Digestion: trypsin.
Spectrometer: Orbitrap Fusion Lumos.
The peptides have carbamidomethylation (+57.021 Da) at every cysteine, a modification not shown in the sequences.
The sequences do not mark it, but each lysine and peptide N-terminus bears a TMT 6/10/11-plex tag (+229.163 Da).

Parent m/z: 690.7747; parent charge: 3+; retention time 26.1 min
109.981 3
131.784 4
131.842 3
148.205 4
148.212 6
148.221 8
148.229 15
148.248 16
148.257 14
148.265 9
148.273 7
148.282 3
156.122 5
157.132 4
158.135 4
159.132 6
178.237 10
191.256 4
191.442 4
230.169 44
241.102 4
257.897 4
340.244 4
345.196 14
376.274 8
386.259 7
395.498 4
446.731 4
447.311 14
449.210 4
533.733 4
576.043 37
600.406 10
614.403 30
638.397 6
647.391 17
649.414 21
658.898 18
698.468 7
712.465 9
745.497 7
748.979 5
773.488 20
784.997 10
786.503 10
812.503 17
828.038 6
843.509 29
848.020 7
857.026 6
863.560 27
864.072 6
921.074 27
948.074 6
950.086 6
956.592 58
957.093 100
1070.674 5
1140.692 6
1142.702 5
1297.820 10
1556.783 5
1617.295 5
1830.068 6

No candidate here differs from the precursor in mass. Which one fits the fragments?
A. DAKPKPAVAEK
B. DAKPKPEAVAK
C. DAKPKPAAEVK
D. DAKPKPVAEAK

D, sequence DAKPKPVAEAK. For the b and y ions, the match counts are 10 for A, 12 for B, 10 for C and 14 for D.

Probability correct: 0.99
Labelled peaks:
tag ion	230.17
b(1)	345.20
y(1)	376.27
y(2)	447.31
y(10) 3+	576.04
b(5) 2+	614.40
y(4)	647.39
y(8) 2+	649.41
b(7) 2+	712.47
a(3)	745.50
b(3)	773.49
b(9) 2+	812.50
y(9) 2+	828.04
y(6)	843.51
b(10) 2+	848.02
y(10) 2+	863.56
y(8)	1297.82